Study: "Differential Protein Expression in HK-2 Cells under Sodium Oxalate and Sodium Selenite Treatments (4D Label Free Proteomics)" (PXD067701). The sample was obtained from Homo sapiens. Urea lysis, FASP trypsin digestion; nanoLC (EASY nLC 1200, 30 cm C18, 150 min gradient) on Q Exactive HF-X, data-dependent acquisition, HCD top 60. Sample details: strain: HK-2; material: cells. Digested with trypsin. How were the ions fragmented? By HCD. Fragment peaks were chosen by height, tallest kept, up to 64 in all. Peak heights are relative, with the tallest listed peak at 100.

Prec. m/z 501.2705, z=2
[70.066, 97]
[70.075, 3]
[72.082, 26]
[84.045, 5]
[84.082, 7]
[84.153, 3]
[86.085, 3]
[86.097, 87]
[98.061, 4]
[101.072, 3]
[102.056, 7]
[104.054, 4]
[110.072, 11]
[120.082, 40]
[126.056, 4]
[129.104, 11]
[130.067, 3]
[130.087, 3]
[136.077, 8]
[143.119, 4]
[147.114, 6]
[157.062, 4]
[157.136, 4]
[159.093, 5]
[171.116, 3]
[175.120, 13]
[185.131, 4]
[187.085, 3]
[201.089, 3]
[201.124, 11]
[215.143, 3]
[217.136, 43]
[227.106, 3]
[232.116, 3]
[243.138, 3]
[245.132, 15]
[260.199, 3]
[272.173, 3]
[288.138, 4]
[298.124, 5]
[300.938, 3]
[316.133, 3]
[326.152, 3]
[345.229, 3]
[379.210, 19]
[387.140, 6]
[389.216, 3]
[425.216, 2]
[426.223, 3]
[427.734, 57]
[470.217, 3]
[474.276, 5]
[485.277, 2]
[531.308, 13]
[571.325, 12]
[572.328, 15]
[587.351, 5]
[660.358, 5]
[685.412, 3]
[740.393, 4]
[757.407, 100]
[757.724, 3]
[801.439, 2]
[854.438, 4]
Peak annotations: 175.120 -> y(1), 474.276 -> y(3), 531.308 -> y(4), 660.358 -> y(5), 757.407 -> y(6), 379.210 -> y(6) 2+, 854.438 -> y(7), 427.734 -> y(7) 2+, 245.132 -> b(2), 740.393 -> y(6)-NH3, 217.136 -> a(2), 227.106 -> internal-PE, 70.066 -> P immonium, 84.045 -> E-H2O immonium, 86.097 -> L/I immonium, 102.056 -> E immonium, 120.082 -> F immonium, 159.093 -> W immonium
Suggested sequence: FPPEGWLR
Confidence: 0.99
PTMs: none
Formula: C49H68N12O11
Theoretical neutral mass: 1000.5131 Da
Cleavages seen: 6 of 7
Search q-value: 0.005
Protein: Serine/threonine-protein phosphatase PGAM5, mitochondrial (PGAM5, Q96HS1)
Organism: Homo sapiens
Stretches of unproven order: W6-L7